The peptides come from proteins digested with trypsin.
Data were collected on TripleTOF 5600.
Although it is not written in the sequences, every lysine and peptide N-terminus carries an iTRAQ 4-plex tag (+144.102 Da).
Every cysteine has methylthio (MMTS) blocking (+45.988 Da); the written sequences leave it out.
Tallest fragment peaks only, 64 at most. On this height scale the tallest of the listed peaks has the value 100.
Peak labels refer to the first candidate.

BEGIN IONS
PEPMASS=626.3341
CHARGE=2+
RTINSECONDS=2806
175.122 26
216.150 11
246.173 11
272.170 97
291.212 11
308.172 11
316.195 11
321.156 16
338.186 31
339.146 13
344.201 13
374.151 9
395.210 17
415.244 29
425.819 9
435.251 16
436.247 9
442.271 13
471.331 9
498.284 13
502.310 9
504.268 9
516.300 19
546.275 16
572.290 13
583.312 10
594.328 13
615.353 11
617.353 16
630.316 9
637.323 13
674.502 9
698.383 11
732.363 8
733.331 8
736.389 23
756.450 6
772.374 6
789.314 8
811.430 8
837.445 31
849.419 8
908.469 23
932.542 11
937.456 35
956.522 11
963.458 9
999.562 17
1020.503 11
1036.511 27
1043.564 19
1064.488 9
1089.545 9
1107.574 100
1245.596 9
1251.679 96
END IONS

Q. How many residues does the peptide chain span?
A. It contains 10 residues.

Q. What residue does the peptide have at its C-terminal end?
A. R (arginine).

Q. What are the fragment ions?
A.
- y1, 175.122
- y2, 338.186
- y5, 637.323
- y6, 736.389
- y7, 837.445
- y8, 908.469
- b1, 216.150
- b2, 344.201
- b3, 415.244
- b5, 615.353
- y2-NH3, 321.156
- b4-H2O, 498.284
- p, 1251.679

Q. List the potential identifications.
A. AQATVVAEYR (99%)

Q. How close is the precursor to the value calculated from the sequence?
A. The expected m/z is 626.3443, making the error -16.3 ppm.

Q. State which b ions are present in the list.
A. b1, b2, b3 and b5.

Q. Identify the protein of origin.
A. Large ribosomal subunit protein uL10 (rplJ, B5ELX0), residues 22 to 31.